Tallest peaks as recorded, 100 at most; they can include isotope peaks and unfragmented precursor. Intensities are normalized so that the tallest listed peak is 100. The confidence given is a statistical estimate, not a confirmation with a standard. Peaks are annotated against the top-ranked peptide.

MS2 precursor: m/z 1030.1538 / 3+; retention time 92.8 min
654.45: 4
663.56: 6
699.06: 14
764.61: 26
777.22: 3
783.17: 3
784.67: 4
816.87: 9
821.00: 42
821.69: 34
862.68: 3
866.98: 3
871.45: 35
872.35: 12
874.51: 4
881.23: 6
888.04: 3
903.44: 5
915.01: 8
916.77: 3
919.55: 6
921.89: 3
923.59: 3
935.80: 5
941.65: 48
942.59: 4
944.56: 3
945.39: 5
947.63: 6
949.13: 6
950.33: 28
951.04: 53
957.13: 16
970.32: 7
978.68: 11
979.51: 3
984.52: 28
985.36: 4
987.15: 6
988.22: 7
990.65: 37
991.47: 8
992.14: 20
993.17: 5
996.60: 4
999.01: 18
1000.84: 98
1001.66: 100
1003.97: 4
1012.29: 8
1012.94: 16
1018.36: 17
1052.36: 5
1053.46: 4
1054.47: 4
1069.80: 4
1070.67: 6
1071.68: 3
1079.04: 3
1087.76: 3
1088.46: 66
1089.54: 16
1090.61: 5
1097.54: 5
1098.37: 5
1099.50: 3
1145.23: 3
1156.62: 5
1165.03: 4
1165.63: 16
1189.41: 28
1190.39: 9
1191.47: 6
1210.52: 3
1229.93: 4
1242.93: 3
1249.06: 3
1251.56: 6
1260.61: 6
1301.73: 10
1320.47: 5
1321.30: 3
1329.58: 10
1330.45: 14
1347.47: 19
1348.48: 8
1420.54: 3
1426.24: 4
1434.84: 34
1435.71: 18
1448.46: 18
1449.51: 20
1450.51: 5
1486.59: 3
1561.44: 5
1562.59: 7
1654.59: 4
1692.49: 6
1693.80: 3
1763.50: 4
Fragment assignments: y12 = 1088.46 | y13 +T = 1189.41 | y14 +A = 1260.61 | y15 +S = 1347.47 | y16 +T = 1448.46 | b10 = 1098.37 | b13++ +KVA = 699.06 | b14++ +M = 764.61 | b15++ +I = 821.00 | b16++ +T = 871.45 | b17++ +S = 915.01 | b18++ +A = 950.33 | b19++ +T = 1000.84 | b22++ +PGC(pam) = 1165.03 | b27++ = 1329.58 | b29++ +PI = 1434.84 | b30+++ +T = 990.65 | b19-H2O++ = 992.14 | y12 M+1 = 1089.54 | b10 M+1 = 1099.50 | y13 M+1 = 1190.39 | y15 M+1 = 1348.48 | y16 M+1 = 1449.51
Proposed sequence: TGDAHVDC(pam)LDKVAMITSATPGC(pam)GGGTGPITT
Confidence in the match: probable
Molecular formula: C127H210N36O47S3
Monoisotopic mass: 3087.4311 Da
Bond coverage: 12 of 30
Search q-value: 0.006
Observed mass: 3087.440 Da
Termini: one end was not made by the enzyme
Stretches of unproven order: T1-D10, K11-A13, P20-C22, G23-G27, P28-I29

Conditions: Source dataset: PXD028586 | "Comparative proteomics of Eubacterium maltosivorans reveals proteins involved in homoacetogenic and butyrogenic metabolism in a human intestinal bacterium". The analysed material came from Eubacterium maltosivorans. Experimental condition: material: cells; time: late exponential phase. Cleaved with trypsin. Acquisition details: instrument LTQ Orbitrap, fragmentation CID. Expect fragment mass errors of up to 0.5 m/z.